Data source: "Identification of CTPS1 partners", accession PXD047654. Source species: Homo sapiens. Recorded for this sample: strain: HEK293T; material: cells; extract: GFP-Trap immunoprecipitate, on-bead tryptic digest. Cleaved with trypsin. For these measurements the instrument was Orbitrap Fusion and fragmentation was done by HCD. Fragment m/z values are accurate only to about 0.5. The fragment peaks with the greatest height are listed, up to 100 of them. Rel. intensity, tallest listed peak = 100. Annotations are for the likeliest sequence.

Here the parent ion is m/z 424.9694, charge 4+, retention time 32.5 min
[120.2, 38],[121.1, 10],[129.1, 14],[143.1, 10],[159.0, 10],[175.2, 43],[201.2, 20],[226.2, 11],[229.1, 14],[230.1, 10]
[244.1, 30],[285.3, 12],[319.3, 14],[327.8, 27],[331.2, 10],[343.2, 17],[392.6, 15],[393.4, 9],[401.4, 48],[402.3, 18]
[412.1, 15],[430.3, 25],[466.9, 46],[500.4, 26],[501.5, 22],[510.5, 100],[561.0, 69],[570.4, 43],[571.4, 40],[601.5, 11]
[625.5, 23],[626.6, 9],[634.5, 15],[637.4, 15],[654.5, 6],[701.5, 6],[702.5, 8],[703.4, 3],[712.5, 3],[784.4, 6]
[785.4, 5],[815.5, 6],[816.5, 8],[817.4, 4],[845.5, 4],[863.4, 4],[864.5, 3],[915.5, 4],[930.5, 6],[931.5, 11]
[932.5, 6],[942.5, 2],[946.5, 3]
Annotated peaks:
m/z 175.2: y1
m/z 654.5: y5
m/z 327.8: y5++
m/z 401.4: y6++
m/z 466.9: y7++
m/z 510.5: y8++
m/z 561.0: y9++
m/z 244.1: b2
m/z 500.4: y4-NH3
m/z 637.4: y5-NH3
m/z 784.4: y6-NH3
m/z 915.5: y7-NH3
m/z 226.2: b2-H2O
m/z 331.2: y2 or b3
m/z 430.3: y3 or b4
m/z 625.5: b11-H2O++ or y10-H2O++
m/z 634.5: y10++ or b11++
m/z 120.2: immonium F
Proposed peptides:
1) KDSVFTSMFHSVRR - high
Chemical formula: C74H117N23O21S
Explained intensity: 58%
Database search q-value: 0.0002
From protein: Unhealthy ribosome biogenesis protein 2 homolog (URB2, Q14146)
Position in protein: 1195-1208
Organism: Homo sapiens
Measured neutral mass: 1695.848 Da
Residues the ladder does not order: K1-D2, S3-F5, H10-R13